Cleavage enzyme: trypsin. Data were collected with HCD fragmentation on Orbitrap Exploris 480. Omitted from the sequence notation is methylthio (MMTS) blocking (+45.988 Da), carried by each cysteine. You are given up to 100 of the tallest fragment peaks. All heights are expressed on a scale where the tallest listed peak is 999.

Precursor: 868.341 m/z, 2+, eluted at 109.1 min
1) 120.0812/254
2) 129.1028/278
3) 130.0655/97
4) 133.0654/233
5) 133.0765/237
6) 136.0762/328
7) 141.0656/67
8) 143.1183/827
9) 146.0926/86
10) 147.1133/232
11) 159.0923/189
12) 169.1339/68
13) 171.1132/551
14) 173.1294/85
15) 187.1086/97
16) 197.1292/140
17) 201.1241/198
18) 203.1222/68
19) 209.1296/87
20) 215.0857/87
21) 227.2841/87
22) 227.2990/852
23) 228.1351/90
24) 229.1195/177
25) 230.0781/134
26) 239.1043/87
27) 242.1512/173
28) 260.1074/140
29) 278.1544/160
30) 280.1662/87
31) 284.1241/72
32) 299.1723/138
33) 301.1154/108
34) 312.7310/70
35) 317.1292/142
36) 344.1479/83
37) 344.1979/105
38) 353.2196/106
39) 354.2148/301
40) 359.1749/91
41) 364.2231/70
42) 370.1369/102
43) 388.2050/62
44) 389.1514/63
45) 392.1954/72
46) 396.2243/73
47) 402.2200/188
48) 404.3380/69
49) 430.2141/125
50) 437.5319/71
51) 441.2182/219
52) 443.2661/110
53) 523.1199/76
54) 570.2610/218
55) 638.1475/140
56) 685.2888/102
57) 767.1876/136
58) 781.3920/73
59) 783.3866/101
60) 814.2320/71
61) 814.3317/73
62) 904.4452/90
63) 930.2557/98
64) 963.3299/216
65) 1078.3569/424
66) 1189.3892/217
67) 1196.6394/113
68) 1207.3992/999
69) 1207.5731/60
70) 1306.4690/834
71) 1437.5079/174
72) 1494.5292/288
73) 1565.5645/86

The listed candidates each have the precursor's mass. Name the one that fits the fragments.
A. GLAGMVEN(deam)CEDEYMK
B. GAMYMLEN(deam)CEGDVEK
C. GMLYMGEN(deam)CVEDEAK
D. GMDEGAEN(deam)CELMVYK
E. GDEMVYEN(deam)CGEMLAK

A (GLAGMVEN(deam)CEDEYMK). The b and y ions that match come to 17 for A, 3 for B, 1 for C, 1 for D and 1 for E.

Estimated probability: 99%
Annotation:
147.1133 → y1
278.1544 → y2
441.2182 → y3
570.2610 → y4
685.2888 → y5
814.3317 → y6
963.3299 → y7
1078.3569 → y8
1207.3992 → y9
1306.4690 → y10
1437.5079 → y11
1494.5292 → y12
1565.5645 → y13
171.1132 → b2
242.1512 → b3
299.1723 → b4
430.2141 → b5
129.1028 → y1-H2O
1189.3892 → y9-H2O
143.1183 → a2
402.2200 → a5
201.1241 → int. VE-CO
229.1195 → int. VE
260.1074 → int. AGM
344.1479 → int. VEN(deam)
359.1749 → int. AGMV
523.1199 → int. EN(deam)CE
136.0762 → immonium Y